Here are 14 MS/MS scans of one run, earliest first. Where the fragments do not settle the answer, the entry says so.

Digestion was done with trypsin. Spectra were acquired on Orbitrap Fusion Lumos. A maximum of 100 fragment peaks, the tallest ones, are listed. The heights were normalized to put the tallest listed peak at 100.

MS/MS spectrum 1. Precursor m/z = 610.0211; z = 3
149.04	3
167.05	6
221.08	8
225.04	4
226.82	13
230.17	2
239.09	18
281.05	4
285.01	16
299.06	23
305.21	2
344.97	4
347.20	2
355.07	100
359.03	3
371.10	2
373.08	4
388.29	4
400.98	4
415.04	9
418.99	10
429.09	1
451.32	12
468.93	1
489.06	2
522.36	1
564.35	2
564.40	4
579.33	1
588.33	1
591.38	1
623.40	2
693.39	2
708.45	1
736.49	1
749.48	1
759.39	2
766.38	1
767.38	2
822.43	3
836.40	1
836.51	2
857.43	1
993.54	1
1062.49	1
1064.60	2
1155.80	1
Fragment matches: 305.21 = tag ion; 347.20 = b3²⁺; 451.32 = y1; 564.35 = b2; 564.40 = y2; 693.39 = b3; 749.48 = y4; 822.43 = b4; 836.51 = y5
Best candidate: MK[TMTpro]EEVASGQIK[TMTpro] (confidence 90%)
Molecular formula: C67[13C]14H140N16[15N]4O24S | Calculated mass: 1827.0421 Da

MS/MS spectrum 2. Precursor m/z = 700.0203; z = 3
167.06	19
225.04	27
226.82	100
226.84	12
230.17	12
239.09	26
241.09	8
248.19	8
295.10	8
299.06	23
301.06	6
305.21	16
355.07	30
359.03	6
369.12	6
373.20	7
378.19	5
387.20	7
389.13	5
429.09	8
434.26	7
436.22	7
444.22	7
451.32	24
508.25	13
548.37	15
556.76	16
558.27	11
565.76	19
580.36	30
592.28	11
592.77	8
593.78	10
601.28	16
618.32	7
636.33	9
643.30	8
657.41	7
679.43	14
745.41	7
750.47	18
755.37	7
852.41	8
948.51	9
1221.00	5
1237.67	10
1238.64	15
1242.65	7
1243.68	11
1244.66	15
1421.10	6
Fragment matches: 305.21 = tag ion; 378.19 = b3-H2O²⁺; 387.20 = b3²⁺; 444.22 = b4²⁺; 451.32 = y1; 508.25 = b5²⁺; 556.76 = b6-H2O²⁺; 565.76 = b6²⁺; 580.36 = y2; 592.28 = b7-H2O²⁺; 592.77 = b7-NH3²⁺; 601.28 = b7²⁺; 618.32 = b2-H2O; 636.33 = b2; 679.43 = y3; 750.47 = y4
Best candidate: [TMTpro]-W[Oxidation]EHNQDAM[Oxidation]AVEK[TMTpro] (confidence 70%)

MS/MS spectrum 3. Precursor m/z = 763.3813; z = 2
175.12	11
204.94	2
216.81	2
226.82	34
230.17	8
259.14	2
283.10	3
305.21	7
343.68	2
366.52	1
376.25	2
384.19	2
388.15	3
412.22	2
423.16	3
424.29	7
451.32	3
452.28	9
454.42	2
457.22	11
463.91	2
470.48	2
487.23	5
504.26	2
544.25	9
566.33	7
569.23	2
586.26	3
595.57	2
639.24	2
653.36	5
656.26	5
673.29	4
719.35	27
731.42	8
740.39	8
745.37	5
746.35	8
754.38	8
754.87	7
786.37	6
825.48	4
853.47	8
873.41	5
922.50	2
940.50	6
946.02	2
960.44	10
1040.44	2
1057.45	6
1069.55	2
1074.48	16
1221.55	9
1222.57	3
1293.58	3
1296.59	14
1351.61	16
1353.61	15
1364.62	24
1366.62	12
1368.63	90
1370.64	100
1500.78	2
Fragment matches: 175.12 = y1; 283.10 = internal D[Dehydrated]GQ; 305.21 = tag ion; 424.29 = a1; 452.28 = b1; 457.22 = y4; 566.33 = b2; 569.23 = y5-NH3; 586.26 = y5; 653.36 = b3; 656.26 = y6-NH3; 673.29 = y6; 740.39 = b4; 754.38 = prec-H2O²⁺; 754.87 = prec-NH3²⁺; 786.37 = y7; 825.48 = a5; 853.47 = b5; 873.41 = y8; 922.50 = b6-H2O; 940.50 = b6; 960.44 = y9; 1057.45 = y10-NH3; 1069.55 = b7; 1074.48 = y10
Best candidate: [TMTpro]-FNSSLSED[Dehydrated]GQR (confidence 85%)
Molecular formula: C58[13C]7H101N17[15N]2O23 | Calculated mass: 1524.7493 Da

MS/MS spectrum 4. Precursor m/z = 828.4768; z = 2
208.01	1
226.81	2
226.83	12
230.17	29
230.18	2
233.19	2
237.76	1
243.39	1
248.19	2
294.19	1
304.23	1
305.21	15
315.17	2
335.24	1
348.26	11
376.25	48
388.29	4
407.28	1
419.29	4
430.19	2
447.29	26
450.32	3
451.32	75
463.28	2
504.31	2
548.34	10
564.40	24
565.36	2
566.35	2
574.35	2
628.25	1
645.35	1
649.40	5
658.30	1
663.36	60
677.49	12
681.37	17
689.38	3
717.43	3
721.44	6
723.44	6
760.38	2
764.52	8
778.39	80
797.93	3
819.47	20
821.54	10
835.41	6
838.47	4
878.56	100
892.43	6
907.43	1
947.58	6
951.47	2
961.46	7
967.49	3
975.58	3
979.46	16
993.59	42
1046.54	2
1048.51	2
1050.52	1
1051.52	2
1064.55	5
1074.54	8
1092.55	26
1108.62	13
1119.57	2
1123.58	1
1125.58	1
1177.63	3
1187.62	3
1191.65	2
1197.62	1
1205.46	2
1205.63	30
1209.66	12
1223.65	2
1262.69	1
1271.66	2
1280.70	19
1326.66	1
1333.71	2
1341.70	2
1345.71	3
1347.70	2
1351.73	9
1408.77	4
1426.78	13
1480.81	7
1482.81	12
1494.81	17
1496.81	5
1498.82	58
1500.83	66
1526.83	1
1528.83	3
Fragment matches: 305.21 = tag ion; 315.17 = internal GGSL; 348.26 = a1; 376.25 = b1; 419.29 = a2; 447.29 = b2; 451.32 = y1; 548.34 = b3; 564.40 = y2; 645.35 = b4-H2O; 663.36 = b4; 677.49 = y3; 760.38 = b5-H2O; 764.52 = y4; 778.39 = b5; 819.47 = prec-H2O²⁺; 821.54 = y5; 835.41 = b6; 878.56 = y6; 892.43 = b7; 951.47 = a8; 961.46 = b8-H2O; 975.58 = y7-H2O; 979.46 = b8; 993.59 = y7; 1064.55 = a9; 1074.54 = b9-H2O; 1092.55 = b9; 1108.62 = y8; 1177.63 = a10; 1187.62 = b10-H2O; 1191.65 = y9-H2O; 1205.63 = b10; 1209.66 = y9; 1262.69 = y10-H2O; 1280.70 = y10
Best candidate: [TMTpro]-AATDN[Deamidated]GGSLIK[TMTpro] (confidence 99%)
Molecular formula: C59[13C]14H124N14[15N]4O24 | Calculated mass: 1654.9387 Da

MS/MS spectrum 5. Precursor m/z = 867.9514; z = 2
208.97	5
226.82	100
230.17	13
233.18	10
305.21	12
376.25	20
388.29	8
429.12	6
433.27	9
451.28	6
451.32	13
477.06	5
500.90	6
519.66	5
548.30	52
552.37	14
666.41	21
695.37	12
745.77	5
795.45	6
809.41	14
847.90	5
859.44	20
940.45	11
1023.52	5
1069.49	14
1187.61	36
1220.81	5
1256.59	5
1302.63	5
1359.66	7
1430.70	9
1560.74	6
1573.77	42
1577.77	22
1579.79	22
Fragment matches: 305.21 = tag ion; 376.25 = b1; 433.27 = b2; 451.32 = y1; 548.30 = b3; 552.37 = y2; 666.41 = y3; 695.37 = b4; 795.45 = y4; 809.41 = b5; 859.44 = prec-NH3²⁺; 940.45 = b6; 1023.52 = y6-NH3; 1069.49 = b7; 1187.61 = y7; 1302.63 = y8; 1359.66 = y9
Best candidate: [TMTpro]-AGN[Deamidated]FNMENTK[TMTpro] (confidence 99%)
Molecular formula: C62[13C]14H121N15[15N]4O24S | Calculated mass: 1733.8904 Da | From protein: Protein translocase subunit SecD (secD, Q6MKZ2) | Residues: 226-235

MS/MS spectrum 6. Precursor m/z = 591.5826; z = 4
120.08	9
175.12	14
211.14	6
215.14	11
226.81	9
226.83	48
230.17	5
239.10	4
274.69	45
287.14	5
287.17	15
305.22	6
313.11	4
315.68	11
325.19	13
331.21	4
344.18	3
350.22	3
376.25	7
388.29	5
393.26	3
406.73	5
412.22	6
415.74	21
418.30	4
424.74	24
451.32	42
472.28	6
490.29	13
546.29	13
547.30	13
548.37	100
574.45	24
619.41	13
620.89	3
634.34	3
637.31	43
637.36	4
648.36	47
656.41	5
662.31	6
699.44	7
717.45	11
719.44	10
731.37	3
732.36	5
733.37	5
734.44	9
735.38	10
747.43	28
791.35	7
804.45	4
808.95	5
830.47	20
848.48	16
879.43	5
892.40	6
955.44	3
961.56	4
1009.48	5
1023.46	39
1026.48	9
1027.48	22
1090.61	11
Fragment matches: 211.14 = internal PI; 215.14 = internal TL; 274.69 = y2²⁺; 305.22 = tag ion; 325.19 = internal PIN; 344.18 = internal TLE; 376.25 = b1; 412.22 = internal PINS; 451.32 = y1; 472.28 = b2-H2O; 490.29 = b2; 548.37 = y2; 619.41 = y3; 637.36 = y9²⁺; 648.36 = b4; 719.44 = a5; 734.44 = y4; 747.43 = b5; 808.95 = y12²⁺; 830.47 = b6-H2O; 848.48 = b6; 961.56 = b7; 1090.61 = b8
Best candidate: [TMTpro]-ANTGVTLEPINSQN[Deamidated]APK[TMTpro] (confidence 90%)
Molecular formula: C90[13C]14H173N23[15N]4O34 | Calculated mass: 2362.2989 Da

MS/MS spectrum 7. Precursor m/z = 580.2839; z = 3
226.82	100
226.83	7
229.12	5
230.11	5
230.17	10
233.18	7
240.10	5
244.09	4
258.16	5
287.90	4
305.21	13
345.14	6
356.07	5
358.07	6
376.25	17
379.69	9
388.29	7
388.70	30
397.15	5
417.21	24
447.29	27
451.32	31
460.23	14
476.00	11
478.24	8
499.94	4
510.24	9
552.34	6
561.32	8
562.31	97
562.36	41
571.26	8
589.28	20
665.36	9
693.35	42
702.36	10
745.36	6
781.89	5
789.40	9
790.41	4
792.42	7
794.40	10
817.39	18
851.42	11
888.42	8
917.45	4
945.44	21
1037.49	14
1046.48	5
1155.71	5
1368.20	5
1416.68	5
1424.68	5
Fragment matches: 229.12 = internal DI; 230.11 = internal TGA; 244.09 = internal GAD; 258.16 = y2; 305.21 = tag ion; 345.14 = internal TGAD; 376.25 = b1; 447.29 = b2; 460.23 = y4; 571.26 = y5-H2O; 589.28 = y5; 665.36 = a4; 693.35 = b4; 702.36 = y6; 794.40 = b5; 817.39 = y7; 851.42 = b6; 888.42 = y8; 945.44 = y9; 1037.49 = b8; 1046.48 = y10
Best candidate: [TMTpro]-AADMTGADIEAMT[Dehydrated]R (confidence 80%) or [TMTpro]-AADMTGADIE[Dehydrated]AMTR (confidence 5%)
The peaks do not settle the modification site.

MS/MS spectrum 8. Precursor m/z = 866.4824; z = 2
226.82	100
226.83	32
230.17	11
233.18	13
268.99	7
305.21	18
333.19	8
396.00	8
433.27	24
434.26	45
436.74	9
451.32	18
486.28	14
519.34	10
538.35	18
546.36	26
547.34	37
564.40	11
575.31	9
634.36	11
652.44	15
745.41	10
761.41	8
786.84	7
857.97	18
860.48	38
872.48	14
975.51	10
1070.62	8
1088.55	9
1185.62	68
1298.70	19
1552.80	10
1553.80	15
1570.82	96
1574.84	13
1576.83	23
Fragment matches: 305.21 = tag ion; 333.19 = y3; 434.26 = b1; 519.34 = a2; 547.34 = b2; 575.31 = y5; 761.41 = y7; 857.97 = prec-NH3²⁺; 860.48 = y8; 872.48 = b5; 1070.62 = b7; 1088.55 = y10; 1185.62 = y11; 1298.70 = y12
Best candidate: [TMTpro]-Q[Deamidated]IPNNVVSLESAR (confidence 99%)
Molecular formula: C68[13C]7H127N19[15N]2O25 | Calculated mass: 1730.9488 Da | From protein: Uncharacterized protein (Bd1970, Q6MLN7) | Residues: 41-53

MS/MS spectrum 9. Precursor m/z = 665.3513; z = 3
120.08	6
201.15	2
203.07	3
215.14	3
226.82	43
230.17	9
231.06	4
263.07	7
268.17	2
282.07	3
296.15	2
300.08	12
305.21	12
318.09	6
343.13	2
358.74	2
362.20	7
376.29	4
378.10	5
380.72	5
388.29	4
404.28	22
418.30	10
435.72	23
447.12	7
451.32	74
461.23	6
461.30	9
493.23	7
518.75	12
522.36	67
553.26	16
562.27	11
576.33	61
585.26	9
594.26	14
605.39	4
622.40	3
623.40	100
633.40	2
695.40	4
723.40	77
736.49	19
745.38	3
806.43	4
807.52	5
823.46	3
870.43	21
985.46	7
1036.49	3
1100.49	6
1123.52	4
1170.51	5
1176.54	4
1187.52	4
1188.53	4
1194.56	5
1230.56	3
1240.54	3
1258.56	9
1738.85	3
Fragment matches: 120.08 = Imm-F; 203.07 = internal DS; 215.14 = internal IT; 231.06 = internal DD; 263.07 = internal M[Oxidation]D; 300.08 = internal DDS-H2O; 305.21 = tag ion; 318.09 = internal DDS; 376.29 = a1; 378.10 = internal M[Oxidation]DD; 404.28 = b1; 451.32 = y1; 461.30 = b2; 522.36 = y2; 576.33 = b3; 605.39 = y3-H2O; 623.40 = y3; 695.40 = a4; 723.40 = b4; 736.49 = y4; 806.43 = b5-CH4SO; 807.52 = y5; 870.43 = b5; 985.46 = b6; 1036.49 = b7-CH4SO; 1100.49 = b7; 1123.52 = b8-CH4SO; 1187.52 = b8; 1188.53 = b8+i; 1194.56 = b9-CH4SO; 1230.56 = a9; 1240.54 = b9-H2O; 1258.56 = b9
Best candidate: [TMTpro]-VGN[Deamidated]FM[Oxidation]DDSAITAK[TMTpro] (confidence 99%)
Molecular formula: C74[13C]14H142N16[15N]4O29S | Calculated mass: 1993.0323 Da

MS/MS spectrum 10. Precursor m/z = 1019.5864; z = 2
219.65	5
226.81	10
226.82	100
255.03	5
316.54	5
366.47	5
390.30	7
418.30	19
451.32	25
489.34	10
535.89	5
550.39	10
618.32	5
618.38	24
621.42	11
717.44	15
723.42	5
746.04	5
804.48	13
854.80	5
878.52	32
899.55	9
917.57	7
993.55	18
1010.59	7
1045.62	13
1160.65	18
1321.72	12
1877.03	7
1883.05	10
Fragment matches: 390.30 = a1; 418.30 = b1; 451.32 = y1; 489.34 = b2; 550.39 = y2; 618.38 = b3; 621.42 = y3; 717.44 = b4; 804.48 = b5; 878.52 = y6; 899.55 = b6-H2O; 917.57 = b6; 993.55 = y7; 1010.59 = prec-H2O²⁺; 1045.62 = b7; 1160.65 = b8; 1321.72 = y10
Best candidate: [TMTpro]-LAEVSLQN[Deamidated]GAEAVK[TMTpro] (confidence 99%)
Molecular formula: C77[13C]14H154N18[15N]4O29 | Calculated mass: 2037.1603 Da | From protein: Galactokinase (lmbP, Q6MP39) | Residues: 275-288

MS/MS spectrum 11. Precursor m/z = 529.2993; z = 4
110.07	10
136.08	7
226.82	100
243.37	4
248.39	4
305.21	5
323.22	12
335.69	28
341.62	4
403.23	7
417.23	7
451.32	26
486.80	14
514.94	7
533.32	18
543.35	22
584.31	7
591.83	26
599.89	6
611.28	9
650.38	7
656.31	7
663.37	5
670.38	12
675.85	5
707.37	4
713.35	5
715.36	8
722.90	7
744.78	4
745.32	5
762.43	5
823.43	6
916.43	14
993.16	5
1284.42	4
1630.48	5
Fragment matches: 110.07 = Imm-H; 136.08 = Imm-Y; 305.21 = tag ion; 335.69 = b3²⁺; 417.23 = b4²⁺; 451.32 = y1; 533.32 = b2; 591.83 = y8²⁺; 670.38 = b3; 675.85 = b9²⁺; 722.90 = y10²⁺; 823.43 = b12-H2O²⁺
Best candidate: [TMTpro]-VEHYVPAVEEAIK[TMTpro], carrying a sodium ion in place of a proton (+21.982 Da) at an undetermined site (confidence 90%)
From protein: Peptidyl-dipeptidase (dcp, Q6MII6) | Residues: 25-37

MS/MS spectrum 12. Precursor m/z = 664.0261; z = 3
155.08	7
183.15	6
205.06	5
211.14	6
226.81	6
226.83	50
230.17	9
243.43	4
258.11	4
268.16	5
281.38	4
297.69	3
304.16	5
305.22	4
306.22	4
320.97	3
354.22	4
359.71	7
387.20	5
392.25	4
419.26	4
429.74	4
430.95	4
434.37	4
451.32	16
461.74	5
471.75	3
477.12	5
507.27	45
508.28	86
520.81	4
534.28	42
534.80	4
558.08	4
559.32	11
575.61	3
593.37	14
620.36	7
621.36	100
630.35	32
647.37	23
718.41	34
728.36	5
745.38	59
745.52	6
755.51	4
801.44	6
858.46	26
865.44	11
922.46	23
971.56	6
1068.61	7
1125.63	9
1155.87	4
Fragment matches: 258.11 = internal N[Deamidated]AA; 268.16 = internal GPL; 304.16 = y2; 305.22 = tag ion; 419.26 = b1; 429.74 = y8²⁺; 534.28 = b2; 534.80 = y10²⁺; 559.32 = y5; 630.35 = y6; 647.37 = b3; 718.41 = b4; 728.36 = y7-NH3; 745.38 = y7; 801.44 = b5-CH4SO; 858.46 = y8; 865.44 = b5; 922.46 = b6; 971.56 = y9; 1068.61 = y10; 1125.63 = y11
Best candidate: [TMTpro]-NDIAM[Oxidation]GPLIN[Deamidated]AAALER (confidence 99%)
Molecular formula: C79[13C]7H145N21[15N]2O28S | Calculated mass: 1989.0526 Da

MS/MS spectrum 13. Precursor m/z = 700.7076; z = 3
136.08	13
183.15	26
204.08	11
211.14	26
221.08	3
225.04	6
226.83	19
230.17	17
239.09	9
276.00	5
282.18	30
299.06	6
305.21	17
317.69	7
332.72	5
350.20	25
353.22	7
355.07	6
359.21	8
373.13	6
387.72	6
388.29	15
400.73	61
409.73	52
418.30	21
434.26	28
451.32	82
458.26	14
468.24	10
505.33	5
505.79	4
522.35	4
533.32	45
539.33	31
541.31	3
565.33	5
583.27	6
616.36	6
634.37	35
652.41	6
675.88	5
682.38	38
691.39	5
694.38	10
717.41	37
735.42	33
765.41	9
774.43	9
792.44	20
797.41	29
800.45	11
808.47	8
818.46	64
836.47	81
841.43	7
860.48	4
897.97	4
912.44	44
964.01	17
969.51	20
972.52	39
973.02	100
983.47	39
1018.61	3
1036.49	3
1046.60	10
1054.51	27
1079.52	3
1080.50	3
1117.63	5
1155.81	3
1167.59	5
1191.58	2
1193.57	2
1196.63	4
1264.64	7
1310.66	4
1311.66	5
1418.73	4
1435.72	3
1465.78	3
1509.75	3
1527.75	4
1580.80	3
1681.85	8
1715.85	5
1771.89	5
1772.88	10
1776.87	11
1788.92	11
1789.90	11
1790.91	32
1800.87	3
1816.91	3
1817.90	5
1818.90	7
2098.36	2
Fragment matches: 136.08 = Imm-Y; 305.21 = tag ion; 332.72 = y3²⁺; 418.30 = b1; 451.32 = y1; 505.33 = b2; 616.36 = b3-H2O; 634.37 = b3; 717.41 = b4-H2O; 735.42 = b4
Best candidate: [TMTpro]-LSETENFYM[Oxidation]GRK[TMTpro] at M+1 (confidence 99%)
Molecular formula: C80[13C]14H149N19[15N]4O28S | Calculated mass: 2098.1014 Da | From protein: Porin (Bd2365, Q6MKM3) | Residues: 103-114

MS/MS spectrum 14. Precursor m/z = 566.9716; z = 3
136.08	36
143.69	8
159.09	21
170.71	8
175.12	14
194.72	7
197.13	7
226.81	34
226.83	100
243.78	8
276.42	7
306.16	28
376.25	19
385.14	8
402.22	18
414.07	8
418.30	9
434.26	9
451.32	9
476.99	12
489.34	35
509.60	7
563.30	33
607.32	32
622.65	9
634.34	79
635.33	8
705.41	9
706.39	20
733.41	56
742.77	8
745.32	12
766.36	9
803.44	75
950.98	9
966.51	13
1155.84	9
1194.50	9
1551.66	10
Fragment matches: 136.08 = Imm-Y; 159.09 = Imm-W; 175.12 = y1; 197.13 = internal PV; 402.22 = y6²⁺; 434.26 = b1; 563.30 = b2; 607.32 = y4; 634.34 = b3; 705.41 = a4; 706.39 = y5; 733.41 = b4; 803.44 = y6; 966.51 = y7
Best candidate: [TMTpro]-EEAVYPVEW[Trp->Kynurenin]LR (confidence 85%)
Molecular formula: C72[13C]7H120N16[15N]2O23 | Calculated mass: 1697.8949 Da | From protein: Glycine dehydrogenase (decarboxylating) (gcvP, Q6MPZ6) | Residues: 916-926